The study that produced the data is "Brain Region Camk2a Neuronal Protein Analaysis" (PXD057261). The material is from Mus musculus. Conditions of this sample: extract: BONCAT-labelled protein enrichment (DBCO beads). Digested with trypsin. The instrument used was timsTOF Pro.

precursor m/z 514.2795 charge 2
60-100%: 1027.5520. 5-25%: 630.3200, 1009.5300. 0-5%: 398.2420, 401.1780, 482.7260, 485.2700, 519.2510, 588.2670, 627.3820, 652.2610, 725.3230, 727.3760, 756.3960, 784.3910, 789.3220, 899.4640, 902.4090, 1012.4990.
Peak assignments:
y4	398.24
b3	401.18
y6	627.38
b5	630.32
b6	727.38
a7	756.40
b7	784.39
precursor	1027.55
Proposed peptides:
  REDTKPGPK | 0.90
Mods: none | Explained intensity: 77% | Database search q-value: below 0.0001 | Protein: Protein PRRC2C (Prrc2c, Q3TLH4) | Location: 1602-1610 | Taxon: Mus musculus | Observed mass: 1026.544 Da